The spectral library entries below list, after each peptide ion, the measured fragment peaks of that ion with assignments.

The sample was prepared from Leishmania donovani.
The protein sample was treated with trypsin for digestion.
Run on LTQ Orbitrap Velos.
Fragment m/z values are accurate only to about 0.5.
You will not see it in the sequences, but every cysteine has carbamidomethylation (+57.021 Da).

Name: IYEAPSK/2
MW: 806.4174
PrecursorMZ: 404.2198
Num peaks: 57
129.08 5 y1-H2O
130.06 4
136.07 21 immonium Y
141.08 2
143.12 1
147.12 3 y1
158.06 7
168.03 1
169.07 3
170.17 1
171.09 2
175.09 1
182.11 2
183.12 2
186.10 1
189.09 1
198.06 1
203.04 28
217.04 2 y2-NH3
218.14 1
226.14 2
231.04 12
249.10 74 a2
261.07 10
277.12 36 b2
313.16 2
331.22 6 y3
333.20 1
338.24 1
339.27 3
345.20 2
349.22 5
351.30 2
380.80 2
433.20 1
452.32 4
458.23 2
464.23 2
474.23 3
477.19 1
513.29 8 y5-H2O
529.23 1
531.22 100 y5
545.20 9
569.34 1
578.21 46
580.30 3
589.28 7
637.27 8
643.45 3
659.77 2
660.38 3
662.28 1
677.30 14 y6-NH3
687.37 1
694.27 22 y6
734.21 3
Estimated probability: 90%

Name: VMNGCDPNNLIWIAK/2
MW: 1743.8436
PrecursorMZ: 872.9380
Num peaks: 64
300.21 6
314.12 7 y3-NH3
331.26 10 y3
332.19 11
369.18 6
424.27 7
447.23 7
451.98 8
469.29 10
498.29 9
516.45 7
517.25 100 y4
545.20 9 b5-NH3
548.29 16
550.27 8
562.23 12 b5
604.40 9
630.40 22 y5
658.93 8
660.33 12 b6-NH3
664.54 7
677.28 19 b6
690.45 8
699.38 7
738.40 7
743.48 15 y6
749.47 7
758.23 7
782.22 10
801.36 10
805.42 7
811.43 7
824.03 8
842.43 10
904.54 9
915.53 12
924.52 8
958.54 43
981.30 8
986.54 8
998.50 6
1001.36 8
1017.78 7
1029.58 24
1043.66 50
1068.69 100 y9
1080.59 9
1096.53 8
1098.39 13 b10-NH3
1115.50 7 b10
1167.64 9
1176.66 13
1183.63 51 y10
1194.40 13
1208.48 10
1211.61 13 b11-NH3
1228.61 20 b11
1277.77 18
1343.67 9 y11
1353.73 7
1398.57 15
1400.67 25 y12
1510.62 6 b13-NH3
1527.82 19 b13
Estimated probability: 99%